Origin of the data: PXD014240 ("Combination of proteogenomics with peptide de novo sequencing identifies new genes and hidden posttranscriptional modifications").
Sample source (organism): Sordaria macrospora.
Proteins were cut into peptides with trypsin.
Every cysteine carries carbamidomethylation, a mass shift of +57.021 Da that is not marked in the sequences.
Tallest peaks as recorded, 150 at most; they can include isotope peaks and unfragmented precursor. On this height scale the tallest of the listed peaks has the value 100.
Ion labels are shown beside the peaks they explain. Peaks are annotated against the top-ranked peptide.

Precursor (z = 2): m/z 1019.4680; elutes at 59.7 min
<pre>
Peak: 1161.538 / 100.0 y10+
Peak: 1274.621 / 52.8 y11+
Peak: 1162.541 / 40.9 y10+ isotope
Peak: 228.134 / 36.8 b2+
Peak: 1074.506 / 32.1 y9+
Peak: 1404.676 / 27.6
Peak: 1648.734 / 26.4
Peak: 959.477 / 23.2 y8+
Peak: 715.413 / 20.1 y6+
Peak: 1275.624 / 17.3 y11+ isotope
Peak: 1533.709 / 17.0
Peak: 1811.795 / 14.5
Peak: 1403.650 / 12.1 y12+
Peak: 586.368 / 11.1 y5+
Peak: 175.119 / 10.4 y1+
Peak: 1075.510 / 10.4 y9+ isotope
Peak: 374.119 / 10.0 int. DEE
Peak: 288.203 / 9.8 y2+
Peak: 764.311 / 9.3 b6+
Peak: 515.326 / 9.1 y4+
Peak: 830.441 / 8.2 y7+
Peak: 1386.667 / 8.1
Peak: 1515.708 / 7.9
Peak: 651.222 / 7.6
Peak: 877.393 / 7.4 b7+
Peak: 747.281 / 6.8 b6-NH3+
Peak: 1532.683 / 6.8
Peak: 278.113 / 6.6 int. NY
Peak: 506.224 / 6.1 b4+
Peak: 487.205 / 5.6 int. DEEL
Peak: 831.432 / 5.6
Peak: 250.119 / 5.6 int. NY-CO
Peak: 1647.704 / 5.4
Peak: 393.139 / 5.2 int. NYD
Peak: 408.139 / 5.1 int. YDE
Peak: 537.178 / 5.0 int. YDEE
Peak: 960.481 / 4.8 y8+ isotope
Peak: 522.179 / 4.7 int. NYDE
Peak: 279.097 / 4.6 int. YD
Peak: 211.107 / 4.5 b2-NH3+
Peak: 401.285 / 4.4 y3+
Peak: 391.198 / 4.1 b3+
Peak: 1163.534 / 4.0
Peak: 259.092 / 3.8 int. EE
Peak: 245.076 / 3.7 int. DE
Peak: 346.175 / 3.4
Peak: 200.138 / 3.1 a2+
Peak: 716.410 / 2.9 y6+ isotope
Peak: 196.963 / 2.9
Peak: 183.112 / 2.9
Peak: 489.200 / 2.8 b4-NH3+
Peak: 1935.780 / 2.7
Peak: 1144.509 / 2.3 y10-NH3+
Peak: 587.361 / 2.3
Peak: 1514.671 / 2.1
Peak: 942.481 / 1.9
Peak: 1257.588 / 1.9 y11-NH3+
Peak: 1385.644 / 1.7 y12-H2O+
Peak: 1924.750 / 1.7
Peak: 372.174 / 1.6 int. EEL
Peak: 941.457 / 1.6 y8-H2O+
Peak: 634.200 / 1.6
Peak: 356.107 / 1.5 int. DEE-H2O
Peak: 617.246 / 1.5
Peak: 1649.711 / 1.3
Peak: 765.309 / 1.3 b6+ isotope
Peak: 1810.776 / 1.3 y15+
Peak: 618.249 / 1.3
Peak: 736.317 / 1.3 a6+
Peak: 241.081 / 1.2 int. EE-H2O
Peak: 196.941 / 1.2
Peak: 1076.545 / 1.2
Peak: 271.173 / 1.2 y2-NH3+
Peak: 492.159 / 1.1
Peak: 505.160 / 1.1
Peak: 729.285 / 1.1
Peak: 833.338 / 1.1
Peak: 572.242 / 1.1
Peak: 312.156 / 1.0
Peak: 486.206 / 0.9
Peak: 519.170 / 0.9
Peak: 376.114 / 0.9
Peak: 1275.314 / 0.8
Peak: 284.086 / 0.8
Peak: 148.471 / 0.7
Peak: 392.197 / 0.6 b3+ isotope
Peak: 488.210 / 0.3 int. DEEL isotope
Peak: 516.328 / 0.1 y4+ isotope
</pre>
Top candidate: INYDEELSDEDEANILR 99%
Modifications: none
Formula: C85H132N22O36
Calculated mass: 2036.9175 Da
From protein: Uncharacterized protein (SMACR_03336, A0A8S8ZG01)
Protein positions: 602-618
Species: Sordaria macrospora
Measured neutral mass: 2036.921 Da